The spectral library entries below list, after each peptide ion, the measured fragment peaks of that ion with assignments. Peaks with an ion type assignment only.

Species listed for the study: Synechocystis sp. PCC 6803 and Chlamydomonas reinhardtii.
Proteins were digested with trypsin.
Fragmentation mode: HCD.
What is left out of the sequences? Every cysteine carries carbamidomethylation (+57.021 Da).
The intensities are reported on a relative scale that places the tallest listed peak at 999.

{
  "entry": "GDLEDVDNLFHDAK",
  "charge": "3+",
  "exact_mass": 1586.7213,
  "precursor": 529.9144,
  "m_z": [130.086,145.061,147.112,173.056,201.123,218.150,333.177,358.162,400.163,470.235,480.229,587.278,617.303,642.790,959.455],
  "height": [268,294,392,281,433,579,348,309,242,641,229,239,626,369,999],
  "ann": ["y1-NH3","a2","y1","b2","y2-NH3","y2","y3","int DLE","int FHD","y4","y8 2+","y10 2+","y5","y11-H2O 2+","y8"]
}
Probability: 0.99